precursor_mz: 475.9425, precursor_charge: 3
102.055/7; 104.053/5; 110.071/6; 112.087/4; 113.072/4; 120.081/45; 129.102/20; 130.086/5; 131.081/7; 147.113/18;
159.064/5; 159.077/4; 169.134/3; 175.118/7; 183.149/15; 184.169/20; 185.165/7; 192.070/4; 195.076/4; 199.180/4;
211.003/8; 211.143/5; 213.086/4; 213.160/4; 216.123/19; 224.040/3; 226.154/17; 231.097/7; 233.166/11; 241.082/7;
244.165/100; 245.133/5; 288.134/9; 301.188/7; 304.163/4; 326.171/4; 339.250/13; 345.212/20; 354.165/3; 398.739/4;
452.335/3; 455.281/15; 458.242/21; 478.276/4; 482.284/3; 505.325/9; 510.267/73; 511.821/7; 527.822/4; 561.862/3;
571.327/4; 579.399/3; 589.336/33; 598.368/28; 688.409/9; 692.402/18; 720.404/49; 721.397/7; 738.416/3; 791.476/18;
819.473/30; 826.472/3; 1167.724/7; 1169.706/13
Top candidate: EEIRPLVIMTPK 99%
Precursor error: -0.3 ppm
Bonds covered: 7 of 11
Protein's organism: Bacillus subtilis
Fragment assignments:
102.055/7 a1; 104.053/5 Imm-M; 110.071/6 unknown; 112.087/4 Imm-R-NH3; 113.072/4 unknown; 120.081/45 unknown; 129.102/20 y1-H2O; 130.086/5 y1-NH3; 131.081/7 unknown; 147.113/18 y1;
159.064/5 unknown; 159.077/4 unknown; 169.134/3 unknown; 175.118/7 unknown; 183.149/15 int. PL-CO; 184.169/20 unknown; 185.165/7 int. LV-CO; 192.070/4 unknown; 195.076/4 unknown; 199.180/4 unknown;
211.003/8 unknown; 211.143/5 int. PL; 213.086/4 unknown; 213.160/4 int. LV; 216.123/19 unknown; 224.040/3 unknown; 226.154/17 y2-H2O; 231.097/7 a2; 233.166/11 unknown; 241.082/7 b2-H2O;
244.165/100 y2; 245.133/5 int. IM; 288.134/9 unknown; 301.188/7 unknown; 304.163/4 b5-H2O^2; 326.171/4 unknown; 339.250/13 unknown; 345.212/20 y3; 354.165/3 b3-H2O; 398.739/4 unknown;
452.335/3 unknown; 455.281/15 unknown; 458.242/21 y4-H2O; 478.276/4 unknown; 482.284/3 unknown; 505.325/9 unknown; 510.267/73 b4-H2O; 511.821/7 unknown; 527.822/4 y9^2; 561.862/3 unknown;
571.327/4 y5-H2O; 579.399/3 unknown; 589.336/33 y5; 598.368/28 unknown; 688.409/9 y6; 692.402/18 unknown; 720.404/49 b6-H2O; 721.397/7 b6-NH3; 738.416/3 b6; 791.476/18 unknown;
819.473/30 b7-H2O; 826.472/3 unknown; 1167.724/7 y10; 1169.706/13 unknown

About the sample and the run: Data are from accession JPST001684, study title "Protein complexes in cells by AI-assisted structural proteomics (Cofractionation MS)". This one is from Bacillus subtilis subsp. subtilis str. 168. Sample details: strain: 168. Proteolysis: trypsin. The experiment used Q Exactive as its mass spectrometer.